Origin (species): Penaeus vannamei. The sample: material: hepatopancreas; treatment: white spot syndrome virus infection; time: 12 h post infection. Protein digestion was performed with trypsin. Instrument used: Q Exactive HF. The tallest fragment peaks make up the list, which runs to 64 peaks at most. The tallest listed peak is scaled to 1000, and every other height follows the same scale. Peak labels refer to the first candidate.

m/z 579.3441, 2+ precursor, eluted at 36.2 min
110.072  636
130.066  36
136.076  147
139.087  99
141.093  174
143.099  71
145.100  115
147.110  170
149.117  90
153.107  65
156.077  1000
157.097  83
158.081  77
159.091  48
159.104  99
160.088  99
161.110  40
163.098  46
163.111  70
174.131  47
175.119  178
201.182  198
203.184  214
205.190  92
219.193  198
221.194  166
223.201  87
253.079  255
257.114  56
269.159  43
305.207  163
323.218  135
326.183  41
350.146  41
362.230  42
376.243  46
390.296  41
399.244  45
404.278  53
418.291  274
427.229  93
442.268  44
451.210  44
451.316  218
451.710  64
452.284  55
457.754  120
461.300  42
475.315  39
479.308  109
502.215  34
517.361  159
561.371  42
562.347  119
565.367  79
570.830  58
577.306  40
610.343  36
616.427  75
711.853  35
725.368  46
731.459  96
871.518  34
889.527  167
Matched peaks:
- 110.072: imm. H
- 156.077: y1
- 269.159: y2
- 326.183: y3
- 390.296: a1
- 418.291: b1
- 427.229: y4
- 517.361: b2
- 570.830: precursor-17^2
- 616.427: b3
- 731.459: b4
- 871.518: b6-18
- 889.527: b6
Likeliest peptide: (itraq8)-LVVDTGIH
Est. probability: 90%
Alternative assignments: (itraq8)-LVVDTGLH (5%)
The sequence fits with Ile and with Leu.
Calculated mass: 1156.6759 Da; Precursor mass error: -1.9 ppm; Bonds covered: 7 of 7; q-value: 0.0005; Termini: one end was not made by the enzyme; Order not fixed by the main ion series: none